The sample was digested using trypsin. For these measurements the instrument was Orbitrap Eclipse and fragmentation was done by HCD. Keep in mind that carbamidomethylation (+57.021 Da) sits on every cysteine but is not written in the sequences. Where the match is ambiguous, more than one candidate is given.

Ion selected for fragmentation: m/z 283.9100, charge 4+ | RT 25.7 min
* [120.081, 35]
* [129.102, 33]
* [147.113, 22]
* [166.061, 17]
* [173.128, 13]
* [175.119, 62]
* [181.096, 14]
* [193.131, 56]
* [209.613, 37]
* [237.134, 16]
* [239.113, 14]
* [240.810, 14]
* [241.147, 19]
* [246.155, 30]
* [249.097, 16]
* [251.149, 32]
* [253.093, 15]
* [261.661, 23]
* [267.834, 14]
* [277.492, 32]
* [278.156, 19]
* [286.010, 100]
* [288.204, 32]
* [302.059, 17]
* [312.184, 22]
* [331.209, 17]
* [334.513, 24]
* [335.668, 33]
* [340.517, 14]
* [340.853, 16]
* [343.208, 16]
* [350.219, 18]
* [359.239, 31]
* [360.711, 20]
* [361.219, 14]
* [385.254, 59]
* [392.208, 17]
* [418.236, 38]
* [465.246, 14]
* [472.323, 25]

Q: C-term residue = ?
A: R, that is, arginine.

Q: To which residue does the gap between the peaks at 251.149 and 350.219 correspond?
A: The difference is 99.070, which corresponds to valine (V), residue mass 99.068.

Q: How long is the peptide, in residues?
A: 10 residues in total.

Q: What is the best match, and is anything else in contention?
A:
  IHVIDHSGVR, almost certain

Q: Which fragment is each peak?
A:
175.119: y_1
418.236: y_4
335.668: y_6²⁺
251.149: b_2
278.156: y_5²⁺
350.219: b_3
331.209: y_3
392.208: y_7²⁺
340.853: y_9³⁺+i
340.517: y_9³⁺
465.246: internal-HVID

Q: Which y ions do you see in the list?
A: y1, y3, y4, y5, y6, y7 and y9.

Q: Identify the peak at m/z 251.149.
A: Ion: b_2. m/z: 251.149. Corresponds to the first 2 residues (IH), charge 1+.

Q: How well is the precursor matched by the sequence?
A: The expected m/z is 283.9110, making the error -3.5 ppm.

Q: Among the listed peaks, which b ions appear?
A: b2 and b3.